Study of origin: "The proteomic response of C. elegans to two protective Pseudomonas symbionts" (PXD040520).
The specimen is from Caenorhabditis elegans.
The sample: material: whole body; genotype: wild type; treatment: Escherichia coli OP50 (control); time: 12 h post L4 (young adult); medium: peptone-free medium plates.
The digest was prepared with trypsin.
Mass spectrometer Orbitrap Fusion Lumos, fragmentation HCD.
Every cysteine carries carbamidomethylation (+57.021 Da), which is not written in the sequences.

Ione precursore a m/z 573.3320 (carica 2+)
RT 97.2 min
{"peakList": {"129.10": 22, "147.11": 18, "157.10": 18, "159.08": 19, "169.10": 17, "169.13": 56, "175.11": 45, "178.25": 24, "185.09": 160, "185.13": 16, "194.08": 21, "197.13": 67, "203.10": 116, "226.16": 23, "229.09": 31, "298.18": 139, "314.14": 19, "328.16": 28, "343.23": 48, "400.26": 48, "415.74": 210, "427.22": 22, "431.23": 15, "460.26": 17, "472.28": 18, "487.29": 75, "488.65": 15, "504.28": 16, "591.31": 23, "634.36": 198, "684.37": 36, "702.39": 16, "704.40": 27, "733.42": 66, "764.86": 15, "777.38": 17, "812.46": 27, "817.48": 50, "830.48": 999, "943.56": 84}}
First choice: TTIPVFSGPVK (firm)
Modifications: none; Monoisotopic mass: 1144.6492 Da; Error: +0.2 ppm; Bond coverage: 8 of 10; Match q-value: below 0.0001; Source protein: Actin-interacting protein 1 (unc-78, Q11176); Protein positions: 97-107; Protein's organism: Caenorhabditis elegans; Precursor neutral mass: 1144.649 Da; Order taken from the database: P9-V10
Matched peaks:
129.10: y1-H2O
147.11: y1
169.13: internal PV-CO
175.11: a2
185.09: b2-H2O
197.13: internal PV
203.10: b2
298.18: b3-H2O
343.23: y3
400.26: y4
415.74: y8^2
431.23: internal PVFS
472.28: y9^2
487.29: y5
634.36: y6
733.42: y7
812.46: y8-H2O
830.48: y8
943.56: y9